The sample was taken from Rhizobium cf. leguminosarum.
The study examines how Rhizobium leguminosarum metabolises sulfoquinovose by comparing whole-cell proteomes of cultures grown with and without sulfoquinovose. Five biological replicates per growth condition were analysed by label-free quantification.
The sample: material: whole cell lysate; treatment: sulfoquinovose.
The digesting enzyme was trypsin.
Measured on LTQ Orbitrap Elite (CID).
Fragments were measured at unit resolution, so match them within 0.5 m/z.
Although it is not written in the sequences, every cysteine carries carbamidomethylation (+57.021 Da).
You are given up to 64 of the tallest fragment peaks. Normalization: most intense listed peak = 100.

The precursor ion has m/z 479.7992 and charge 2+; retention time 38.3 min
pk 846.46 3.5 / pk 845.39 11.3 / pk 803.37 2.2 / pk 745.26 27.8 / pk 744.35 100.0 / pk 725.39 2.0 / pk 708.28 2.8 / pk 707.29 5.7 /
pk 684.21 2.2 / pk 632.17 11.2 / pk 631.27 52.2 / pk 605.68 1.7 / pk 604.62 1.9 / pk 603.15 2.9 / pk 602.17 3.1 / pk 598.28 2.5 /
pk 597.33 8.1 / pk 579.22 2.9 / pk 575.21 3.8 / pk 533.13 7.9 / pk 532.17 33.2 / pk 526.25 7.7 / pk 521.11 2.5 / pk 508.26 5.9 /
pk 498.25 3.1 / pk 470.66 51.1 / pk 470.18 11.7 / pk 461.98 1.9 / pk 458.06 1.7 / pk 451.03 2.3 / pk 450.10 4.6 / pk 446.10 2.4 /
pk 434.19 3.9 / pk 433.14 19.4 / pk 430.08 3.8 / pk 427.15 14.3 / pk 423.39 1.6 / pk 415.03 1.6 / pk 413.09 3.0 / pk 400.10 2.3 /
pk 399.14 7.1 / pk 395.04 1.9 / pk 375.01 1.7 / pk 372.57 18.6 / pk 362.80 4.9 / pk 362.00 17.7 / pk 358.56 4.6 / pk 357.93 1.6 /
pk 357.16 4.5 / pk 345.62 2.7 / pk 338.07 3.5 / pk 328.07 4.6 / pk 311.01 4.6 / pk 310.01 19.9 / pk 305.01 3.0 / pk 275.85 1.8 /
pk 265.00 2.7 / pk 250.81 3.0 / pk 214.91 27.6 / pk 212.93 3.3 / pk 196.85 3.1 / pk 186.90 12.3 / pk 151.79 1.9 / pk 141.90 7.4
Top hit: ITIVVAGASK
Certainty: 99%
Other possibilities: n/a
Modified residues: none | Mass error: -2.1 ppm | Share of listed intensity explained: 82% | Bond coverage: 8 of 9 | Order not shown by the fragments: S9-K10
What each peak is: y8+ 744.35; y7+ 631.27; precursor-H2O++ 470.66; y6+ 532.17; y8+ isotope 745.26; b2+ 214.91; b3-H2O+ 310.01; y5+ 433.14; y8++ 372.57; y4+ 362.00; b4+ 427.15; a2+ 186.90; y9+ 845.39; y7+ isotope 632.17; b6+ 597.33; y6+ isotope 533.13; b5+ 526.25; a4+ 399.14; b5-H2O+ 508.26; b8-H2O+ 707.29; b3+ 328.07; y5+ isotope 434.19; y9+ isotope 846.46; a5+ 498.25; y3+ 305.01; b6-H2O+ 579.22; b8-H2O+ isotope 708.28; b6+ isotope 598.28; b8+ 725.39